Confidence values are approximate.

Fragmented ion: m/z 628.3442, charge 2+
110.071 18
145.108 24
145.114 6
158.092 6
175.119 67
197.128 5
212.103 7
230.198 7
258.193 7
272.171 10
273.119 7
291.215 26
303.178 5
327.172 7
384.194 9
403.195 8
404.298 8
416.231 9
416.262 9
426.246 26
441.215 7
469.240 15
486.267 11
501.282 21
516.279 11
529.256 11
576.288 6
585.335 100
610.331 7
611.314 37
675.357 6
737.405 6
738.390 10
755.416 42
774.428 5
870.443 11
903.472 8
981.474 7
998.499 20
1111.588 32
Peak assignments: 175.119 -> y1, 303.178 -> y2, 416.262 -> y3, 755.416 -> y6, 870.443 -> y7, 998.499 -> y8, 258.193 -> b1, 501.282 -> b3, 158.092 -> y1-17, 610.331 -> y5-17, 738.390 -> y6-17, 981.474 -> y8-17, 230.198 -> a1, 145.108 -> tag ion
ID: (+144.10)-LQDQPNIQR - confident
PTMs: an iTRAQ 4-plex tag on the N-terminus
Elemental formula: C50[13C]3H90N17[15N]O17
Calculated mass: 1254.6802 Da
Mass error: -5.1 ppm
Matched intensity: 38%
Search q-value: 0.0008
Protein: Pregnancy zone protein (Pzp, Q61838)
Protein's organism: Mus musculus
Precursor neutral mass: 1254.674 Da
Residues the ladder does not order: Q4-N6

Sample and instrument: Biological source: Mus musculus. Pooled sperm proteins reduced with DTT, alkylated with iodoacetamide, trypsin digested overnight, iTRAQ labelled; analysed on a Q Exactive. Recorded for this sample: material: sperm; itraq mix: Cmtm4 knockout and wild type. For digestion, trypsin was used. What were the spectra measured on? Q Exactive.